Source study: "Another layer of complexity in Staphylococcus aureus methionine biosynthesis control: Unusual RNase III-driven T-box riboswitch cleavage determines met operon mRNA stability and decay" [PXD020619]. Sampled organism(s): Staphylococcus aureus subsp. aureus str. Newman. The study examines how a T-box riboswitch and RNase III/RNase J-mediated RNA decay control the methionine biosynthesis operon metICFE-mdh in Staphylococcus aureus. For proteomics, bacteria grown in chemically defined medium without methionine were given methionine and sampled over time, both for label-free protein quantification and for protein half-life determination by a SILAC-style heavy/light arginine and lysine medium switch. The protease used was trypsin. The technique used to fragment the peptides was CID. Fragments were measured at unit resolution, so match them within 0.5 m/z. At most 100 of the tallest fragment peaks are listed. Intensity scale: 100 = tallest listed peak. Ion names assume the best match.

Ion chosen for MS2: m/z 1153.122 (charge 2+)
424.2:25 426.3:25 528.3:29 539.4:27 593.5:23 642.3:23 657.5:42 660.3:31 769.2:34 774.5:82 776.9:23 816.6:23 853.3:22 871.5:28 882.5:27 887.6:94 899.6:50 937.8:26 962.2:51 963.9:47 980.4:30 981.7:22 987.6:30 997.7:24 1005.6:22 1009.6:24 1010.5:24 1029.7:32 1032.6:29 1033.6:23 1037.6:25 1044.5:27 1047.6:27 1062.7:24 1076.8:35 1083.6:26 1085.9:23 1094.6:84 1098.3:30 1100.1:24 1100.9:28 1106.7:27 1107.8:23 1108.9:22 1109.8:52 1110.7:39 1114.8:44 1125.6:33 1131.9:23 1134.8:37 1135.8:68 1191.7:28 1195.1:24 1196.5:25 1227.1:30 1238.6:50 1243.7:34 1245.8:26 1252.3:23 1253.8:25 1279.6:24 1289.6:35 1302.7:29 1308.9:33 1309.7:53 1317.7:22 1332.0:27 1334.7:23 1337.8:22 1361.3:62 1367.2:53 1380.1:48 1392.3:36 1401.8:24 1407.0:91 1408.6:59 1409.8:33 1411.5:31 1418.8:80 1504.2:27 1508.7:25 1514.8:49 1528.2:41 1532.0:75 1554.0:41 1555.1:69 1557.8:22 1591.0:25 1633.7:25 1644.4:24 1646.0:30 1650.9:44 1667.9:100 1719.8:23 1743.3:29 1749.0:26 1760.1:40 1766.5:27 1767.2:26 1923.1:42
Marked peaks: y5 660.3, y6 +N 774.5, y7 +L 887.6, y9 +NL 1114.8, y10 +E 1243.7, y11 +Y 1407.0, y12 +F 1554.0, y13 +N 1667.9, b5 539.4, b8 +VNF 899.6, b9 +Y 1062.7, b10 +E 1191.7, b12 +NL 1418.8, b13 +L 1532.0, b14 +N 1646.0, b15 +N 1760.1, b16 +Y 1923.1, y4-H2O 528.3, y14-H2O 1749.0, b8-NH3 882.5, b12-NH3 1401.8, a8 871.5
Best candidate: VLINVVNFYENLLNNYK[+8.0142]EV
Conf.: high
Runners-up: none
Formula: C101[13C]6H165N23[15N]2O31
Matched intensity: 29%
Bond coverage: 11 of 18
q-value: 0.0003
Source protein: Hippurate hydrolase (hipO, A0A0H3K820)
Position in protein: 365-383
Species: Staphylococcus aureus
Measured neutral mass: 2304.229 Da